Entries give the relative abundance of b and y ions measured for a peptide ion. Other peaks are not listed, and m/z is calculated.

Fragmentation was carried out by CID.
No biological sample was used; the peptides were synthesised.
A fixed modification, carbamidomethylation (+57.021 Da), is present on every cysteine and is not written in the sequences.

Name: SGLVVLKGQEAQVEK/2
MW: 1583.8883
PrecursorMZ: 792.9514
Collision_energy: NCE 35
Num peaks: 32
258.145 11 b3
276.155 3 y2
357.213 15 b4
375.224 5 y3
456.282 18 b5
503.282 5 y4
508.772 3 y9++
541.814 5 b11++
565.314 4 y10++
569.366 15 b6
574.320 13 y5
605.843 1 b12++
614.848 10 y11++
655.377 4 b13++
664.383 11 y12++
697.461 4 b7
703.362 6 y6
720.925 3 y13++
749.435 1 y14++
754.482 5 b8
831.421 5 y7
882.541 4 b9
888.442 100 y8
1011.583 8 b10
1016.537 44 y9
1082.620 7 b11
1129.621 35 y10
1210.679 8 b12
1228.690 16 y11
1309.747 8 b13
1327.758 2 y12
1438.790 5 b14

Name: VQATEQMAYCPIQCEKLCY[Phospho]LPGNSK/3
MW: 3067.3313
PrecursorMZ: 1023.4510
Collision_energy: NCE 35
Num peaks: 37
299.171 3 b3
348.188 2 y3
400.219 2 b4
405.209 2 y4
502.262 65 y5
529.262 4 b5
615.346 13 y6
630.296 5 y10++
657.320 5 b6
694.818 1 y11++
774.833 16 y12++
788.361 13 b7
838.862 4 y13++
858.376 10 y7
859.398 17 b8
895.404 10 y14++
943.931 92 y15++
969.431 4 b16++
1105.989 100 b18++
1131.490 11 y9
1140.996 98 y18++
1182.492 7 b10
1206.516 61 y19++
1227.504 4 b19++
1259.585 3 y10
1270.546 9 y20++
1284.046 13 b20++
1332.572 1 b21++
1335.067 19 y21++
1385.591 43 y22++
1388.628 2 y11
1392.629 3 b12
1418.104 2 b23++
1421.109 86 y23++
1520.687 2 b13
1548.659 1 y12
1886.854 2 y15

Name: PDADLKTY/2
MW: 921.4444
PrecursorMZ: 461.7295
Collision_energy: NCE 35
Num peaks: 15
182.081 29 y1
213.087 61 b2
283.129 73 y2
284.124 26 b3
320.669 3 b6++
371.193 34 b7++
399.151 84 b4
411.224 19 y3
512.235 52 b5
524.308 61 y4
639.335 26 y5
640.330 100 b6
710.372 79 y6
741.378 19 b7
825.399 42 y7

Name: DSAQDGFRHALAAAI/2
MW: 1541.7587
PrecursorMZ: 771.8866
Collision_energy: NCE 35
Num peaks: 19
485.285 2 y9++
507.723 4 b9++
517.189 3 b5
529.334 5 y6
543.242 17 b10++
599.784 29 b11++
635.339 65 y12++
666.393 2 y7
670.857 100 y13++
706.339 96 b14++
714.373 12 y14++
822.494 3 y8
877.380 4 b8
1014.439 4 b9
1026.584 10 y10
1085.476 5 b10
1141.611 2 y11
1198.560 5 b11
1269.670 1 y12

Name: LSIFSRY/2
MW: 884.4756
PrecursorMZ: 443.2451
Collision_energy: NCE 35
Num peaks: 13
182.081 20 y1
201.123 32 b2
314.207 7 b3
338.182 8 y2
343.187 36 y5++
352.708 7 b6++
386.703 4 y6++
425.214 56 y3
461.276 7 b4
572.283 100 y4
685.367 81 y5
704.409 27 b6
772.399 16 y6

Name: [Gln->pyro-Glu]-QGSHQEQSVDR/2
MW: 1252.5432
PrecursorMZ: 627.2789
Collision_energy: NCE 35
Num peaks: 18
290.146 13 y2
389.214 12 y3
389.659 1 b7++
393.152 60 b4
476.246 55 y4
482.710 7 b9++
499.736 34 y8++
521.210 83 b5
540.223 1 b10++
543.252 16 y9++
604.305 58 y5
650.253 43 b6
733.348 100 y6
778.311 36 b7
861.406 98 y7
865.344 8 b8
964.412 6 b9
1079.439 45 b10

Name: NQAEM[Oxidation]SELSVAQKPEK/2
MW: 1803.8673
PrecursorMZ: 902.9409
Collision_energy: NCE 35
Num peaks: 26
314.146 11 b3
373.208 79 y3
443.188 16 b4
501.303 37 y4
629.362 16 y5
681.850 16 y12++
700.399 100 y6
746.372 11 y13++
781.890 26 y14++
799.467 26 y7
806.299 11 b7
829.888 5 b15++
845.919 11 y15++
886.499 100 y8
919.383 11 b8
999.583 42 y9
1006.415 11 b9
1105.483 11 b10
1128.626 16 y10
1176.520 11 b11
1215.658 37 y11
1304.579 16 b12
1362.693 26 y12
1432.674 21 b13
1491.736 11 y13
1562.773 16 y14

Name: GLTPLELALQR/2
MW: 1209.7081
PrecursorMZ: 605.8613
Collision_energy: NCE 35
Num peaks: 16
272.160 16 b3
303.178 6 y2
416.262 12 y3
470.285 100 y8++
482.297 1 b5
487.299 12 y4
520.809 45 y9++
600.383 7 y5
724.424 7 b7
729.425 6 y6
795.461 7 b8
842.509 1 y7
908.545 6 b9
939.562 51 y8
1036.604 4 b10
1040.610 3 y9

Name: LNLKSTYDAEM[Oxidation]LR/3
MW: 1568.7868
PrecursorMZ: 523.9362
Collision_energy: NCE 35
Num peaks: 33
175.119 16 y1
218.123 5 y3++
228.134 11 b2
235.160 2 b4++
282.644 12 y4++
288.203 24 y2
318.163 39 y5++
329.200 5 b6++
341.218 3 b3
375.676 66 y6++
410.732 33 b7++
435.238 56 y3
457.208 42 y7++
468.245 78 b8++
469.313 49 b4
503.764 74 b9++
507.732 20 y8++
551.248 21 y9++
556.345 12 b5
564.281 100 y4
568.285 33 b10++
615.295 10 y10++
635.318 86 y5
641.803 29 b11++
657.393 23 b6
698.345 27 b12++
728.859 38 y12++
750.345 80 y6
820.456 34 b7
913.408 6 y7
935.483 16 b8
1006.520 5 b9
1014.456 1 y8

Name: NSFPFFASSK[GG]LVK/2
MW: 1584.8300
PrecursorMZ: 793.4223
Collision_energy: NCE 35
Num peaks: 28
246.181 2 y2
349.151 20 b3
359.265 3 y3
423.756 3 y7++
446.203 2 b4
570.824 2 y9++
593.272 2 b5
601.403 6 y4
614.293 1 b10++
619.351 64 y10++
670.835 2 b11++
688.435 8 y5
692.885 65 y11++
720.370 2 b12++
736.401 15 y12++
740.340 22 b6
775.467 51 y6
811.377 2 b7
846.504 22 y7
898.409 1 b8
985.441 1 b9
993.573 17 y8
1140.641 9 y9
1227.579 2 b10
1237.694 100 y10
1340.663 2 b11
1384.762 2 y11
1439.732 6 b12

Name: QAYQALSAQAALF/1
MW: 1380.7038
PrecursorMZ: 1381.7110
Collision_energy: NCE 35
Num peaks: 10
562.262 1 b5
675.346 3 b6
762.378 2 b7
833.415 10 b8
961.474 11 b9
1019.552 2 y10
1032.511 21 b10
1103.548 47 b11
1182.615 4 y11
1216.632 100 b12

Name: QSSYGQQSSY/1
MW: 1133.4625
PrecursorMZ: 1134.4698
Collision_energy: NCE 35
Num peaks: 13
356.145 2 y3
466.193 16 b4
484.204 30 y4
523.215 12 b5
612.262 12 y5
651.273 53 b6
669.284 33 y6
779.332 33 b7
832.347 84 y7
866.364 30 b8
919.379 100 y8
953.396 49 b9
1006.411 5 y9